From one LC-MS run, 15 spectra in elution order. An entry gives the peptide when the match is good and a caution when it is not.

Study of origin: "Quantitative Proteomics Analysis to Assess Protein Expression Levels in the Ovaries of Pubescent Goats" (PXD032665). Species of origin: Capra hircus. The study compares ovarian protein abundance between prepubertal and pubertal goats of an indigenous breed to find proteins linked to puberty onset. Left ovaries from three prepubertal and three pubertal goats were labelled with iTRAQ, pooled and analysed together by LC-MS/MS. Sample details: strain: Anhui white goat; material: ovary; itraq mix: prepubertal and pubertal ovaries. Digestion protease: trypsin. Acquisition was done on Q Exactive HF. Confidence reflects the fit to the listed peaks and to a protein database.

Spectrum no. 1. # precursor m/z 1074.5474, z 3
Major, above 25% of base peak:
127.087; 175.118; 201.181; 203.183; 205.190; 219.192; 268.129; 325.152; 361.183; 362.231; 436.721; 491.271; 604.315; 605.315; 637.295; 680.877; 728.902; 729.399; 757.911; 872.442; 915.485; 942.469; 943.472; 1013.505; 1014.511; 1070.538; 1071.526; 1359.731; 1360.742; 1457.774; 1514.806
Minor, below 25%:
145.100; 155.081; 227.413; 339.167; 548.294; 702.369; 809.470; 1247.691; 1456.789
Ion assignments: 175.118 (y(1)), 361.183 (y(3)), 1247.691 (y(9)), 1360.742 (y(10)), 680.877 (y(10)++), 1457.774 (y(11)), 729.399 (y(11)++), 1514.806 (y(12)), 757.911 (y(12)++), 362.231 (b(1)), 491.271 (b(2)), 548.294 (b(3)), 605.315 (b(4)), 702.369 (b(5)), 872.442 (b(7)), 943.472 (b(8)), 1014.511 (b(9)), 1071.526 (b(10)), 127.087 (int GP-CO), 155.081 (int GP), 268.129 (int GPP(+15.99))
Likeliest peptide: (+304.21)-GEGGPP(+15.99)GAAGPP(+15.99)GGSGPAGPP(+15.99)GP(+15.99)QGVK(+304.21)GER
Chance of being right: 0.65
Competing matches: another sequence or form - 0.35

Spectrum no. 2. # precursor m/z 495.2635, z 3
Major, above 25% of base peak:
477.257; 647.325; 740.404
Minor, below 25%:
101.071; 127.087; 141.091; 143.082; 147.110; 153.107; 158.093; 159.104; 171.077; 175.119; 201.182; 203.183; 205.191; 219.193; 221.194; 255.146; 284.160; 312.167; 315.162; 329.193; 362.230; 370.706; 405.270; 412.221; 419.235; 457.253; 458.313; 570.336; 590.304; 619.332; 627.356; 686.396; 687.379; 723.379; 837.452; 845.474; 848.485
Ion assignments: 175.119 (y(1)), 329.193 (y(3)), 457.253 (y(4)), 570.336 (y(5)), 627.356 (y(6)), 740.404 (y(7)), 370.706 (y(7)++), 837.452 (y(8)), 419.235 (y(8)++), 362.230 (b(1)), 477.257 (b(2)), 590.304 (b(3)), 647.325 (b(4)), 158.093 (y(1)-NH3), 255.146 (y(2)-NH3), 312.167 (y(3)-NH3), 723.379 (y(7)-NH3), 619.332 (a(4)), 143.082 (int P(+15.99)G-CO), 171.077 (int P(+15.99)G), 284.160 (int P(+15.99)GL), 412.221 (int P(+15.99)GLQ), 101.071 (immonium Q)
Likeliest peptide: (+304.21)-GDP(+15.99)GPP(+15.99)GLQGPR
Chance of being right: 0.90
Cleavages seen: 10 of 11
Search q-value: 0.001

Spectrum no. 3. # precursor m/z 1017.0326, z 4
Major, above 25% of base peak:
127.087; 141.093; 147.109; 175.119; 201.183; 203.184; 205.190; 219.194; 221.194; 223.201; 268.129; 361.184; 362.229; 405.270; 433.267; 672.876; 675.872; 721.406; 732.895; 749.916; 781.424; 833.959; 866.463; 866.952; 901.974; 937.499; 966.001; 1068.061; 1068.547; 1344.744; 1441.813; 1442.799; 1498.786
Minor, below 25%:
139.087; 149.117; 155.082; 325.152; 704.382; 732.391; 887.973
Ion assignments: 175.119 (y(1)), 361.184 (y(3)), 1344.744 (y(10)), 672.876 (y(10)++), 1441.813 (y(11)), 721.406 (y(11)++), 749.916 (y(12)++), 833.959 (y(14)++), 1068.061 (y(20)++), 362.229 (b(1)), 433.267 (b(2)), 732.391 (b(5)), 675.872 (b(8)++), 704.382 (b(9)++), 732.895 (b(10)++), 781.424 (b(11)++), 866.463 (b(13)++), 901.974 (b(14)++), 937.499 (b(15)++), 966.001 (b(16)++), 405.270 (a(2)), 127.087 (int GP-CO), 155.082 (int GP), 268.129 (int GPP(+15.99)), 325.152 (int GGPP(+15.99))
Likeliest peptide: (+304.21)-GAP(+15.99)GEK(+304.21)GEGGPP(+15.99)GAAGPP(+15.99)GGSGPAGPP(+15.99)GPQGVK(+304.21)GER
Chance of being right: 0.35
Competing matches: another sequence or form - 0.65

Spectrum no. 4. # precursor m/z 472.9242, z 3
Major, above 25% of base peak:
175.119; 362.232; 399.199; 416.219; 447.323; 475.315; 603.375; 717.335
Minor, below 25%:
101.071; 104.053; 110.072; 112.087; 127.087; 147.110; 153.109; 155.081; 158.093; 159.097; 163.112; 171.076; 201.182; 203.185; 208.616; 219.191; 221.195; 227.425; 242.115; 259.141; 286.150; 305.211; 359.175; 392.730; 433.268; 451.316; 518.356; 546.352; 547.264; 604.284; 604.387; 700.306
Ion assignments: 175.119 (y(1)), 416.219 (y(4)), 208.616 (y(4)++), 547.264 (y(5)), 604.284 (y(6)), 717.335 (y(7)), 359.175 (y(7)++), 362.232 (b(1)), 475.315 (b(2)), 546.352 (b(3)), 603.375 (b(4)), 158.093 (y(1)-NH3), 286.150 (y(3)-NH3), 399.199 (y(4)-NH3), 700.306 (y(7)-NH3), 447.323 (a(2)), 518.356 (a(3)), 127.087 (int GP-CO), 155.081 (int GP), 171.076 (int P(+15.99)G), 242.115 (int P(+15.99)GA), 104.053 (immonium M), 112.087 (immonium R-NH3), 305.211 (whole tag)
Likeliest peptide: (+304.21)-GLAGPP(+15.99)GMP(+15.99)GAR
Chance of being right: 0.75
Competing matches: another sequence or form - 0.25

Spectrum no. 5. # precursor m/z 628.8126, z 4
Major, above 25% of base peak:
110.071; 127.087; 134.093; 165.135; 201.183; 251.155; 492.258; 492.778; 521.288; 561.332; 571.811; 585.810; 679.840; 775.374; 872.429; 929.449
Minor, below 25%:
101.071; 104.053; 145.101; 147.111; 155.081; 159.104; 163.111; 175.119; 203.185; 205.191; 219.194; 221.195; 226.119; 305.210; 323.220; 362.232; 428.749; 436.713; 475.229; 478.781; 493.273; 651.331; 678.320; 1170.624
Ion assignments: 175.119 (y(1)), 492.258 (y(4)), 678.320 (y(6)), 775.374 (y(7)), 872.429 (y(8)), 436.713 (y(8)++), 929.449 (y(9)), 428.749 (b(6)++), 492.778 (b(7)++), 521.288 (b(8)++), 1170.624 (b(9)), 585.810 (b(9)++), 651.331 (b(10)++), 679.840 (b(11)++), 475.229 (y(4)-NH3), 251.155 (b(2)-NH3++), 127.087 (int GP-CO), 155.081 (int GP), 226.119 (int PQ), 101.071 (immonium Q), 104.053 (immonium M), 305.210 (whole tag)
Likeliest peptide: (+304.21)-RGPP(+15.99)GAQGEMGPQGPPGEP(+15.99)GFR
Chance of being right: 0.70
Competing matches: another sequence or form - 0.30

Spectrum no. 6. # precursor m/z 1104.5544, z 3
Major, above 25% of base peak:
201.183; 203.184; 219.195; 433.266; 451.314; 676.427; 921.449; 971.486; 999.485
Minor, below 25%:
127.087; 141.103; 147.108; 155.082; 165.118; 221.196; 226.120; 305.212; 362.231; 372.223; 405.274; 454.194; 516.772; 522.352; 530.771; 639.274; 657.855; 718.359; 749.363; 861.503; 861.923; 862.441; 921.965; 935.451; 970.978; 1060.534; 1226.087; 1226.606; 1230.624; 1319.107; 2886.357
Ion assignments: 451.314 (y(1)), 522.352 (y(2)), 676.427 (y(4)), 861.503 (y(6)), 657.855 (y(11)++), 362.231 (b(1)), 433.266 (b(2)), 718.359 (b(5)), 1060.534 (b(8)), 530.771 (b(8)++), 1230.624 (b(10)), 749.363 (b(13)++), 861.923 (b(16)++), 935.451 (b(17)++), 970.978 (b(18)++), 999.485 (b(19)++), 1226.087 (b(24)++), 405.274 (a(2)), 127.087 (int GP-CO), 155.082 (int GP), 226.120 (int QP), 454.194 (int PP(+15.99)GAD), 305.212 (whole tag), 971.486 (b(18)++ isotope)
Likeliest peptide: (+304.21)-GAP(+15.99)GDRGEP(+15.99)GPP(+15.99)GPAGFAGPP(+15.99)GADGQPGAK(+304.21)
Chance of being right: 0.30
Competing matches: another sequence or form - 0.70

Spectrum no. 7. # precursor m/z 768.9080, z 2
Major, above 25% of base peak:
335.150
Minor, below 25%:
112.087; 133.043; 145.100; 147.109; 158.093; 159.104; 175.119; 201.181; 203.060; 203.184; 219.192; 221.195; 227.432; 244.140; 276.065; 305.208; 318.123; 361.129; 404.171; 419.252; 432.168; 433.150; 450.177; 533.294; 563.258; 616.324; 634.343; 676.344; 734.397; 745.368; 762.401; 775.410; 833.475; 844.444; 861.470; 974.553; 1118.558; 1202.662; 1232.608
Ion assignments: 175.119 (y(1)), 335.150 (y(2)), 450.177 (y(3)), 563.258 (y(4)), 676.344 (y(5)), 775.410 (y(6)), 1118.558 (y(9)), 419.252 (b(1)), 533.294 (b(2)), 634.343 (b(3)), 762.401 (b(4)), 861.470 (b(5)), 974.553 (b(6)), 1202.662 (b(8)), 158.093 (y(1)-NH3), 318.123 (y(2)-NH3), 433.150 (y(3)-NH3), 745.368 (b(4)-NH3), 844.444 (b(5)-NH3), 833.475 (a(5)), 276.065 (int N(+0.98)C(+57.02)), 112.087 (immonium R-NH3), 133.043 (immonium C(cam))
Likeliest peptide: (+304.21)-NNTQVLIN(+0.98)C(+57.02)R
Chance of being right: 0.99
Cleavages seen: 9 of 9
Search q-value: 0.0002
Organism: Capra hircus

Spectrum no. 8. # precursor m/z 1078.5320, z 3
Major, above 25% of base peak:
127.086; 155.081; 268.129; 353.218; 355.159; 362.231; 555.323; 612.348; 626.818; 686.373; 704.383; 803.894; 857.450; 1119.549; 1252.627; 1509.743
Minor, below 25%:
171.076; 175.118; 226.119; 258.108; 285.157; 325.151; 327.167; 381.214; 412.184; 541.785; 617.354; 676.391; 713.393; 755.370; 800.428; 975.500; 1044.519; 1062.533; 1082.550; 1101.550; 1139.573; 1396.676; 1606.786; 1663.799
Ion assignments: 175.118 (y(1)), 555.323 (y(5)), 612.348 (y(6)), 713.393 (y(7)), 800.428 (y(8)), 857.450 (y(9)), 1082.550 (y(11)), 541.785 (y(11)++), 1139.573 (y(12)), 1252.627 (y(13)), 626.818 (y(13)++), 1396.676 (y(15)), 1509.743 (y(16)), 755.370 (y(16)++), 1606.786 (y(17)), 803.894 (y(17)++), 1663.799 (y(18)), 362.231 (b(1)), 617.354 (b(4)), 704.383 (b(5)), 975.500 (b(8)), 1062.533 (b(9)), 1119.549 (b(10)), 686.373 (b(5)-H2O), 1044.519 (b(9)-H2O), 1101.550 (b(10)-H2O), 676.391 (a(5)), 127.086 (int GP-CO), 155.081 (int GP), 171.076 (int P(+15.99)G), 226.119 (int PQ), 258.108 (int GSP(+15.99)), 268.129 (int GPP(+15.99)), 325.151 (int GPP(+15.99)G), 355.159 (int SGPP(+15.99)), 381.214 (int PP(+15.99)GL)
Likeliest peptide: (+304.21)-GPTGSP(+15.99)GTSGPP(+15.99)GLAGPP(+15.99)GSP(+15.99)GPQGSTGPP(+15.99)GIR
Chance of being right: 0.70
Competing matches: another sequence or form - 0.30

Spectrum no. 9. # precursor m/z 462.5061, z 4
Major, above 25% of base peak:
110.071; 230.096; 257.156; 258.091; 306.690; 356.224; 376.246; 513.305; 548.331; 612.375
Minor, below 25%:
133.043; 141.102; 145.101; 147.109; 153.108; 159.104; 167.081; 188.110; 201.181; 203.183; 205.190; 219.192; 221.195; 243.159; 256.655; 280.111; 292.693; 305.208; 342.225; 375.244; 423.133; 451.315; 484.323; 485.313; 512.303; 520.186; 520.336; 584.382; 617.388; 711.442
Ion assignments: 451.315 (y(1)), 520.336 (y(2)), 617.388 (y(3)), 376.246 (b(1)), 513.305 (b(2)), 257.156 (b(2)++), 612.375 (b(3)), 306.690 (b(3)++), 711.442 (b(4)), 356.224 (b(4)++), 485.313 (a(2)), 584.382 (a(3)), 167.081 (int PS(-18.01)), 230.096 (int PC(+57.02)-CO), 258.091 (int PC(+57.02)), 423.133 (int C(+57.02)FD), 520.186 (int PC(+57.02)FD), 110.071 (immonium H), 133.043 (immonium C(cam)), 305.208 (whole tag)
Likeliest peptide: (+304.21)-AHVVPC(+57.02)FDPS(-18.01)K(+304.21)
Chance of being right: 0.90
Cleavages seen: 7 of 10
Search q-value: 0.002

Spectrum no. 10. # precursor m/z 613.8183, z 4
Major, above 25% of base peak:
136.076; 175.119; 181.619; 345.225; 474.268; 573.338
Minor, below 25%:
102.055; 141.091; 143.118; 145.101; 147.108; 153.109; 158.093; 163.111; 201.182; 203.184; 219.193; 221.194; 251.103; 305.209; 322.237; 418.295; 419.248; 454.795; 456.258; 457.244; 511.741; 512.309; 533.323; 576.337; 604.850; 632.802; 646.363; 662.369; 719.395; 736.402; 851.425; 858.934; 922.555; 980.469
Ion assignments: 175.119 (y(1)), 345.225 (y(3)), 474.268 (y(4)), 573.338 (y(5)), 736.402 (y(6)), 851.425 (y(7)), 980.469 (y(8)), 512.309 (b(3)++), 576.337 (b(4)++), 604.850 (b(5)++), 858.934 (b(9)++), 158.093 (y(1)-NH3), 456.258 (y(4)-H2O), 457.244 (y(4)-NH3), 646.363 (b(6)-H2O++), 102.055 (immonium E), 136.076 (immonium Y)
Likeliest peptide: (+304.21)-NK(+304.21)D(+57.02)QGTYEDYVEGLR
Chance of being right: 0.70
Competing matches: another sequence or form - 0.30

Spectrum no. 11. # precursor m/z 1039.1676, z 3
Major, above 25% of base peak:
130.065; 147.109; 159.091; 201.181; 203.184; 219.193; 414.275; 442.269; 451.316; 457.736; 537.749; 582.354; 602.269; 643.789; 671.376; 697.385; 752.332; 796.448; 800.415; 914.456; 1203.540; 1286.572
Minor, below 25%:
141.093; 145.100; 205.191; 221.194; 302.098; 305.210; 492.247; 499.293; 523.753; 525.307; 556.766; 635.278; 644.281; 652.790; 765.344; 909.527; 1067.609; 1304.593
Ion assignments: 451.316 (y(1)), 582.354 (y(2)), 697.385 (y(3)), 796.448 (y(4)), 909.527 (y(5)), 1067.609 (y(7)), 442.269 (b(1)), 671.376 (b(3)), 800.415 (b(4)), 914.456 (b(5)), 457.736 (b(5)++), 537.749 (b(6)++), 1203.540 (b(7)), 602.269 (b(7)++), 1304.593 (b(8)), 652.790 (b(8)++), 525.307 (b(2)-H2O), 1286.572 (b(8)-H2O), 643.789 (b(8)-H2O++), 644.281 (b(8)-NH3++), 765.344 (b(10)-H2O++), 414.275 (a(1)), 302.098 (int N(+0.98)GE), 159.091 (immonium W), 305.210 (whole tag)
Likeliest peptide: (+304.21)-HTQENC(+57.02)ETWGVN(+0.98)GETGTLVDMK(+304.21)
Chance of being right: 0.75
Competing matches: (+304.21)-HTQENC(+57.02)ETWGVNGETGTLVDMK(+304.21) as its M+1 isotope - 0.15
A deamidated peptide is hard to tell from a heavier isotope of the unmodified one.

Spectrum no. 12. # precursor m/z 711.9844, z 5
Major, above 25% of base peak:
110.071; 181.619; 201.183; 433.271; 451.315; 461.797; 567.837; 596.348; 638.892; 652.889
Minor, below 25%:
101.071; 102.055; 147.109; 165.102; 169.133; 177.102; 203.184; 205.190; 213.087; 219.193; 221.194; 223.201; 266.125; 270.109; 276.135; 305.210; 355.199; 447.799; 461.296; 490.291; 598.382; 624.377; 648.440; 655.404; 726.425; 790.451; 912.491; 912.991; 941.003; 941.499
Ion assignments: 451.315 (y(1)), 598.382 (y(2)), 655.404 (y(3)), 433.271 (b(1)), 567.837 (b(4)++), 596.348 (b(5)++), 652.889 (b(6)++), 726.425 (b(7)++), 790.451 (b(8)++), 912.491 (b(10)++), 941.003 (b(11)++), 266.125 (int HQ), 270.109 (int PD(+57.02)), 276.135 (int FQ), 101.071 (immonium Q), 102.055 (immonium E), 110.071 (immonium H), 305.210 (whole tag), 912.991 (b(10)++ isotope), 941.499 (b(11)++ isotope)
Likeliest peptide: (+304.21)-QK(+304.21)PD(+57.02)GIFQEDGPVIHQEM(+15.99)IGGFK(+304.21)
Chance of being right: 0.50
Competing matches: (+304.21)-QK(+304.21)PD(+57.02)GIFQEDGP(+15.99)VIHQEMIGGFK(+304.21) - 0.10; another sequence or form - 0.40
The doubt is over which residue is modified.

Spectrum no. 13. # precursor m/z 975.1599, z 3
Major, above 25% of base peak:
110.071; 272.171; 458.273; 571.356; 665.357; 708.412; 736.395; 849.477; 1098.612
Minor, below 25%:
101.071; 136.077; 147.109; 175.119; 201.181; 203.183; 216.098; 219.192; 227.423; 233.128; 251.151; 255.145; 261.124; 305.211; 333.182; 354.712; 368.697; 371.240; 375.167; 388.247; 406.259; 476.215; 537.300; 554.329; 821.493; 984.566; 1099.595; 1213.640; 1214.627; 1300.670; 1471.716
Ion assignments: 175.119 (y(1)), 272.171 (y(2)), 371.240 (y(3)), 458.273 (y(4)), 571.356 (y(5)), 708.412 (y(6)), 354.712 (y(6)++), 821.493 (y(7)), 984.566 (y(8)), 1098.612 (y(9)), 1213.640 (y(10)), 1300.670 (y(11)), 1471.716 (y(13)), 406.259 (b(1)), 537.300 (b(2)), 665.357 (b(3)), 736.395 (b(4)), 849.477 (b(5)), 255.145 (y(2)-NH3), 554.329 (y(5)-NH3), 216.098 (int NT), 233.128 (int PY-CO), 251.151 (int LH), 261.124 (int PY), 375.167 (int PYN), 476.215 (int PYNT), 101.071 (immonium Q), 110.071 (immonium H), 136.077 (immonium Y), 305.211 (whole tag)
Likeliest peptide: (+304.21)-TMQALPYNTQGNSN(+0.98)NYLHLSVPR
Chance of being right: 0.50
Competing matches: (+304.21)-TMQALPYNTQGNSNN(+0.98)YLHLSVPR - 0.45
The doubt is over which residue is modified.

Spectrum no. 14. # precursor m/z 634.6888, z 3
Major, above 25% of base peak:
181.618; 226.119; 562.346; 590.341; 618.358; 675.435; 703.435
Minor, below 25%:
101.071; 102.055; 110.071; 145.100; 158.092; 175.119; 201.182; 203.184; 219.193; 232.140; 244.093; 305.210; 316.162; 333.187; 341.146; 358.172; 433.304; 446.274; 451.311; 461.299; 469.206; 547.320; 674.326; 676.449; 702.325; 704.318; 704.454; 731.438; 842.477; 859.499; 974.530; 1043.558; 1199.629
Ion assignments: 175.119 (y(1)), 232.140 (y(2)), 333.187 (y(3)), 446.274 (y(4)), 547.320 (y(5)), 618.358 (y(6)), 731.438 (y(7)), 859.499 (y(8)), 974.530 (y(9)), 1199.629 (y(11)), 590.341 (b(2)), 703.435 (b(3)), 1043.558 (b(6)), 158.092 (y(1)-NH3), 316.162 (y(3)-NH3), 842.477 (y(8)-NH3), 562.346 (a(2)), 675.435 (a(3)), 226.119 (int PQ), 244.093 (int QD), 341.146 (int PQD), 469.206 (int PQDQ), 101.071 (immonium Q), 305.210 (whole tag)
Likeliest peptide: (+304.21)-VE(+57.02)LPQDQLATLTGR
Chance of being right: 0.45
Competing matches: another sequence or form - 0.55

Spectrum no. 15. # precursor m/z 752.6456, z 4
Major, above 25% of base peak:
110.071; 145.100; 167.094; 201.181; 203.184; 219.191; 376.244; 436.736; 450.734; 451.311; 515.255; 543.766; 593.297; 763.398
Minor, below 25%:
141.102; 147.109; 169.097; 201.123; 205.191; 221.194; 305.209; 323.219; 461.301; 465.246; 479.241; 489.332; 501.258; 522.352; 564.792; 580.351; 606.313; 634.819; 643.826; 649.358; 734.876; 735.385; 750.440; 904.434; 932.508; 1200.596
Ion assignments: 451.311 (y(1)), 580.351 (y(2)), 376.244 (b(1)), 489.332 (b(2)), 649.358 (b(3)), 763.398 (b(4)), 479.241 (b(5)++), 543.766 (b(6)++), 593.297 (b(7)++), 643.826 (b(8)++), 634.819 (b(8)-H2O++), 734.876 (b(10)-H2O++), 735.385 (b(10)-NH3++), 110.071 (immonium H), 305.209 (whole tag)
Likeliest peptide: (+304.21)-ALC(+57.02)NH(+57.02)EVTVTAIGIGDMFHEK(+304.21)
Chance of being right: 0.25
Competing matches: (+304.21)-ALC(+57.02)NHE(+57.02)VTVTAIGIGDMFHEK(+304.21) - 0.20; (+304.21)-ALC(+57.02)NHEVTVTAIGIGDM(+57.02)FHEK(+304.21) - 0.15; (+304.21)-ALC(+57.02)NHEVTVTAIGIGDMFH(+57.02)EK(+304.21) - 0.05; another sequence or form - 0.35
The doubt is over which residue is modified.